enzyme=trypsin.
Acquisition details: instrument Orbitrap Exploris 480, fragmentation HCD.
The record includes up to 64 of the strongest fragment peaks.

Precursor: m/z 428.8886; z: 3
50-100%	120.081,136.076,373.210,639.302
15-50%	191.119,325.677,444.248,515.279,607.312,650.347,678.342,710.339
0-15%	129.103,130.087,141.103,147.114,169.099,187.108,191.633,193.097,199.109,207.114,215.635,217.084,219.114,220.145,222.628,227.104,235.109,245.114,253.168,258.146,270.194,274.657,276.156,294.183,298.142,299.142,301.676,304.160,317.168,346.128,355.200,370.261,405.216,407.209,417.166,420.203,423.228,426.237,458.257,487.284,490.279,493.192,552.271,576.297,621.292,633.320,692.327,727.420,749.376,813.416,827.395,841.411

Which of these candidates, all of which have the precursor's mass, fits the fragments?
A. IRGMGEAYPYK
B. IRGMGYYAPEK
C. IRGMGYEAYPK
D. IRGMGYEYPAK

B - IRGMGYYAPEK. Matches among the b and y ions: 6 for A, 15 for B, 9 for C and 9 for D.

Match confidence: very strong
Peak annotations:
* 136.076 = immonium Y
* 373.210 = y3
* 678.342 = b6
* 515.279 = b5
* 444.248 = y4
* 607.312 = y5
* 650.347 = a6
* 147.114 = y1
* 841.411 = b7
* 227.104 = internal PE
* 129.103 = y1-H2O
* 207.114 = internal YA-CO
* 258.146 = b5 2+
* 276.156 = y2
* 813.416 = a7
* 487.284 = a5
* 187.108 = y3 2+
* 199.109 = internal PE-CO
* 130.087 = y1-NH3
* 355.200 = y3-H2O
* 304.160 = y5 2+
* 458.257 = b4
* 235.109 = internal YA
* 169.099 = internal AP
* 141.103 = internal AP-CO
* 426.237 = y4-H2O
* 222.628 = y4 2+
* 253.168 = b2-NH3
* 827.395 = y7
* 270.194 = b2
* 298.142 = internal APE